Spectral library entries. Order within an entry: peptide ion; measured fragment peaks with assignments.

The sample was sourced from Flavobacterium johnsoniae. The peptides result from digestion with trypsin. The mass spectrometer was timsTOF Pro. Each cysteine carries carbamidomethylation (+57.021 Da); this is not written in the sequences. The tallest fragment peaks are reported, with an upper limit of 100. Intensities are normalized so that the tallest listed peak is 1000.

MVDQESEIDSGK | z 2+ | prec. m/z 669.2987
(203.124,23) (a2);
(253.136,29);
(275.171,28);
(291.167,34) (y3);
(343.171,33);
(357.190,29);
(359.176,26) (y7-H2O 2+);
(363.167,35);
(373.137,222) (int(DQE));
(388.182,21) (y4-H2O);
(401.168,23);
(406.190,108) (y4);
(416.215,30);
(425.130,23);
(432.152,22);
(445.259,26);
(451.704,22);
(455.234,17);
(457.155,16);
(460.221,28);
(463.096,17);
(474.222,63);
(482.235,17);
(490.277,18);
(492.210,26);
(497.681,31);
(498.247,21);
(509.149,32);
(515.723,25);
(517.166,17);
(518.290,18);
(519.274,121) (y5);
(535.258,24);
(536.721,17);
(539.770,17);
(540.189,17);
(543.750,26);
(545.735,87) (y10-NH3 2+);
(554.742,23);
(558.242,19);
(561.194,17);
(571.300,42);
(575.304,34);
(577.139,23);
(578.327,22);
(579.542,17);
(595.272,30) (y11-NH3 2+);
(603.241,52) (b5);
(603.789,134) (y11 2+);
(609.250,23);
(635.322,24);
(639.812,25);
(642.146,21);
(645.786,25);
(648.293,55);
(652.795,28);
(653.321,61);
(660.826,58);
(672.271,27) (b6-H2O);
(688.250,20);
(689.330,17);
(690.268,55) (b6);
(693.214,29);
(710.270,20);
(717.339,18) (y7-H2O);
(723.376,59);
(725.398,17);
(735.360,391) (y7);
(736.346,48);
(739.286,16);
(763.369,23);
(828.356,20);
(846.303,30);
(846.400,24) (y8-H2O);
(854.418,24);
(864.397,372) (y8);
(865.411,28);
(875.348,22);
(911.388,24);
(965.390,33);
(969.490,29);
(974.441,20) (y9-H2O);
(976.424,24);
(978.452,21);
(979.350,34);
(992.385,55);
(1012.419,17);
(1019.500,27);
(1046.422,51);
(1054.515,25);
(1075.260,16);
(1089.481,65) (y10-H2O);
(1107.484,780) (y10);
(1117.460,20);
(1125.545,63);
(1133.540,18);
(1206.541,88) (y11);
(1321.580,48);
(1323.644,70);
(1340.667,1000)
ID confidence: confident, 99%